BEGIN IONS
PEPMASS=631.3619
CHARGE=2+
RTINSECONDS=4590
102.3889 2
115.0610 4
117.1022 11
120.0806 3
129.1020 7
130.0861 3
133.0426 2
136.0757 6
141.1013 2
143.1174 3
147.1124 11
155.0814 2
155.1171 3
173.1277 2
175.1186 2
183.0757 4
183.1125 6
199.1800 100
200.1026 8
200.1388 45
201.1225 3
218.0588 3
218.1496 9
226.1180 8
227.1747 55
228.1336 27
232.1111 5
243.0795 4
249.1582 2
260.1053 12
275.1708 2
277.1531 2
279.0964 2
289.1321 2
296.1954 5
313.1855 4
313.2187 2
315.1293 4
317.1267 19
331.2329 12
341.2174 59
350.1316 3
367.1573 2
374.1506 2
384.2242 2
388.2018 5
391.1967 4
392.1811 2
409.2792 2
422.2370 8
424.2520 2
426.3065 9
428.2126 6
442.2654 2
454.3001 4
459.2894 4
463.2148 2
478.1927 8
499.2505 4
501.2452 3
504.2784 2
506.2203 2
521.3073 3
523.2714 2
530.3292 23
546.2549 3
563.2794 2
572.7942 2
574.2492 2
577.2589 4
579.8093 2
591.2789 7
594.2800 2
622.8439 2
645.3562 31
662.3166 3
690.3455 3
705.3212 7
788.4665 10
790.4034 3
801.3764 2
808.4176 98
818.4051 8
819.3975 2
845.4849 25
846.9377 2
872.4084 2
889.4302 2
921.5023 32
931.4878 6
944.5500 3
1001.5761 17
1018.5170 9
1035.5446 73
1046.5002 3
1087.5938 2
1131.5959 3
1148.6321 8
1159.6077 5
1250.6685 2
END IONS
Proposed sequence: LLNIYDAQLAK
Estimated probability: 99%
Could also be: none close
Theoretical neutral mass: 1260.7078 Da | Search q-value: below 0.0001 | Protein match: glutathione transferase (AXG93_2646s1110, A0A176W4T0) | Protein positions: 138-148 | Organism: Marchantia polymorpha | Neutral mass: 1260.709 Da
Marked peaks: 129.1020 y1-H2O, 130.0861 y1-NH3, 136.0757 immonium Y, 147.1124 y1, 199.1800 a2, 200.1026 AQ internal, 200.1388 y2-H2O, 201.1225 y2-NH3, 218.1496 y2, 227.1747 b2, 228.1336 LN internal, 249.1582 IY-CO internal, 277.1531 IY internal, 279.0964 YD internal, 313.1855 AQL internal, 313.2187 a3, 315.1293 DAQ internal, 331.2329 y3, 341.2174 b3, 350.1316 YDA internal, 384.2242 AQLA internal, 391.1967 NIY internal, 392.1811 IYD internal, 426.3065 a4, 428.2126 DAQL internal, 442.2654 y4-NH3, 454.3001 b4, 459.2894 y4, 463.2148 IYDA internal, 478.1927 YDAQ internal, 504.2784 LNIY internal, 506.2203 NIYD internal, 530.3292 y5, 622.8439 prec-NH3(2+), 645.3562 y6, 790.4034 y7-H2O, 808.4176 y7, 921.5023 y8, 931.4878 b8, 1018.5170 y9-NH3, 1035.5446 y9, 1131.5959 y10-NH3, 1148.6321 y10
Likely co-fragmented peptide: VC(cam)GVGPGLVFGAK (2+, m/z 630.84): 260.1053 b2, 275.1708 y3, 317.1267 b3, 422.2370 y4, 521.3073 y5, 788.4665 y8, 845.4849 y9, 944.5500 y10, 1001.5761 y11

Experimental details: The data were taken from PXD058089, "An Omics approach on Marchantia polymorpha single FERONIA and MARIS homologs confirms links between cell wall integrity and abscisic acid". Source organism: Marchantia polymorpha. Sample details: run type: fraction series; material: thallus with rhizoids; pooled conditions: Tak-1, Tak-2, Mpfer-1, Mpmri-1; extract: strong cation exchange fractionation; fraction: SCX fraction 8. Proteins were proteolysed with trypsin. Note that the data were acquired on Q Exactive Plus with HCD fragmentation.